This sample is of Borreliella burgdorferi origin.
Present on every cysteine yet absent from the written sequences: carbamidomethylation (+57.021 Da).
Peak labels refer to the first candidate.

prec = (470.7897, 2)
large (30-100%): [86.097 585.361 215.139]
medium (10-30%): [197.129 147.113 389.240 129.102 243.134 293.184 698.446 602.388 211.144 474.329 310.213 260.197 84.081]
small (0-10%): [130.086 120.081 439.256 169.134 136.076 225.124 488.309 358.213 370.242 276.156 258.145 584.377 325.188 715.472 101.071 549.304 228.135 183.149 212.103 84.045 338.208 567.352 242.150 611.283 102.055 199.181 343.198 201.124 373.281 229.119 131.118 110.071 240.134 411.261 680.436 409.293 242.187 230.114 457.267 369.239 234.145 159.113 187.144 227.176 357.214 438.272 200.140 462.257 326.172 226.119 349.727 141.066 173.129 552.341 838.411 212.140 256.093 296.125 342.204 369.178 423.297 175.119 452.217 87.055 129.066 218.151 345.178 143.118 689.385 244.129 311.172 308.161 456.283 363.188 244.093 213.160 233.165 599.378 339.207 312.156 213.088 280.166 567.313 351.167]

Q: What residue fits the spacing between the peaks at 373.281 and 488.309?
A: The gap equals 115.028 and corresponds to asparagine (N) with deamidation, which has a residue mass of 115.027.

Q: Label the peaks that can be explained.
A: [(147.11, "y1+ +K"), (260.20, "y2+ +L"), (373.28, "y3+ +L"), (488.31, "y4+ +N(+0.98)"), (585.36, "y5+ +P"), (293.18, "y5++"), (698.45, "y6+ +I"), (349.73, "y6++"), (243.13, "b2+ +(+42.01)-SI"), (129.10, "y1-H2O+"), (130.09, "y1-NH3+"), (242.19, "y2-H2O+"), (225.12, "b2-H2O+"), (338.21, "b3-H2O+"), (102.06, "a1+"), (215.14, "a2+"), (183.15, "int(IP-CO)"), (199.18, "int(II-CO)"), (201.12, "int(N(+0.98)L-CO)"), (211.14, "int(IP)"), (213.09, "int(PN(+0.98))"), (227.18, "int(II)"), (229.12, "int(N(+0.98)L)"), (326.17, "int(IPN(+0.98))"), (342.20, "int(N(+0.98)LL)"), (439.26, "int(IIPN(+0.98))"), (84.08, "imm(K-NH3)"), (86.10, "imm(L/I)"), (339.21, "b3-H2O+ M+1")]

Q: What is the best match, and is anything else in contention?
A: (+42.01)-SIIPN(+0.98)LLK
Probability: 0.99
Also possible: none

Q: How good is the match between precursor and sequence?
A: The theoretical value, m/z 470.7893, yields a relative error of +0.8 ppm.

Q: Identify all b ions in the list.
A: b2.

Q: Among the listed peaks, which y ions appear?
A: y1, y2, y3, y4, y5 and y6.

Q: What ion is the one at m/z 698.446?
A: The m/z 698.446 peak is y6+, meaning the last 6 residues (IPNLLK), charge 1+.